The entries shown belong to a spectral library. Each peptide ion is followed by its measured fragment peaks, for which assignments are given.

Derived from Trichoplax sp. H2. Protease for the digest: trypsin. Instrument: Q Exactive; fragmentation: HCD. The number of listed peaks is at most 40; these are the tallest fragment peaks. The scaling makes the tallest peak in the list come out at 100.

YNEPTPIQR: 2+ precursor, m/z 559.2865
84.045 = 29 [immonium E-H2O]
84.081 = 22
86.097 = 86 [immonium L/I]
87.056 = 6 [immonium N]
88.039 = 7
96.757 = 19
101.071 = 34 [immonium Q]
102.055 = 18 [immonium E]
110.071 = 9
120.081 = 9
129.065 = 6
129.102 = 34
136.075 = 100 [immonium Y]
147.113 = 20
158.092 = 18 [y1-NH3]
175.118 = 28 [y1]
183.113 = 6
186.087 = 8
197.128 = 6
199.107 = 9 [int. PT]
199.180 = 24
226.081 = 6 [int. NE-H2O]
233.092 = 20
244.092 = 9 [int. NE]
244.166 = 8
261.086 = 23 [b2-NH3]
273.119 = 19
278.113 = 45 [b2]
353.181 = 6
390.128 = 8 [b3-NH3]
407.155 = 7 [b3]
475.288 = 6
478.755 = 7
513.311 = 19 [y4]
634.301 = 8
711.412 = 91 [y6]
747.394 = 17
840.450 = 8 [y7]
890.394 = 21
1024.536 = 6
Match probability: 98%

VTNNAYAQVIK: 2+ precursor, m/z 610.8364
86.097 = 66 [immonium L/I]
87.055 = 11 [immonium N]
96.758 = 29
101.071 = 100 [immonium Q]
102.056 = 11
110.071 = 34
119.883 = 11
128.107 = 14
129.066 = 14
129.102 = 44 [y1-H2O]
130.086 = 35 [y1-NH3]
136.075 = 10 [immonium Y]
138.055 = 15
147.113 = 65 [y1]
173.128 = 44 [a2]
187.144 = 50
188.103 = 19
198.087 = 42
199.070 = 16
201.122 = 62 [b2]
215.139 = 16
216.098 = 52
229.093 = 13
234.145 = 11
260.195 = 13 [y2]
297.152 = 11 [b3-H2O]
309.118 = 17
321.177 = 32
326.144 = 15
355.069 = 38
558.362 = 18 [y5]
601.717 = 13
602.227 = 13
721.421 = 32 [y6]
780.249 = 10
792.460 = 28 [y7]
877.291 = 65
906.503 = 12 [y8]
1020.544 = 17 [y9]
1118.362 = 11
Match probability: 99%

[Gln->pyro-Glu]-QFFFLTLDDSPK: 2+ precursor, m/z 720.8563
120.081 = 100 [immonium F]
120.090 = 2
129.102 = 2 [y1-H2O]
132.363 = 1
182.712 = 1
215.139 = 1 [int. LT]
226.154 = 2 [y2-H2O]
229.550 = 1
233.164 = 1 [int. FL-CO]
244.165 = 12 [y2]
261.157 = 2 [int. FL]
267.150 = 5 [int. FF-CO]
295.144 = 1 [int. FF]
331.196 = 6 [y3]
350.230 = 2
370.180 = 2
378.181 = 5 [a3]
406.176 = 25 [b3]
407.172 = 2
446.223 = 7 [y4]
521.283 = 1
525.251 = 5 [a4]
553.243 = 8 [b4]
561.249 = 8 [y5]
666.309 = 1
674.335 = 11 [y6]
757.368 = 2 [y7-H2O]
775.383 = 25 [y7]
832.220 = 1
870.450 = 3 [y8-H2O]
888.465 = 17 [y8]
1035.525 = 7 [y9]
Match probability: 99%

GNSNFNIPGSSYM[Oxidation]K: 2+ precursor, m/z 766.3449
120.081 = 4 [immonium F]
129.102 = 4 [y1-H2O]
136.075 = 4 [immonium Y]
147.112 = 5 [y1]
155.045 = 3 [b2-NH3]
172.072 = 5 [b2]
201.122 = 3
202.082 = 4 [int. NS]
229.118 = 5
262.119 = 3 [int. NF]
294.148 = 4 [y2]
356.120 = 3 [b4-NH3]
357.141 = 3
378.751 = 3
475.193 = 3
503.186 = 4 [b5-NH3]
520.217 = 4 [b5]
544.235 = 4 [y4]
555.185 = 4
575.373 = 2
583.178 = 4
600.205 = 5
657.257 = 3
694.317 = 3
712.313 = 4
713.287 = 11
721.351 = 46 [y7-CH4SO]
730.312 = 12 [b7-NH3]
747.336 = 4 [b7]
785.349 = 100 [y7]
801.441 = 9
834.430 = 3 [y8-CH4SO]
898.424 = 3 [y8]
948.457 = 4
1012.473 = 5 [y9]
1045.505 = 14
1105.344 = 3
1116.526 = 11
1122.503 = 3
1166.780 = 3
Match probability: 99%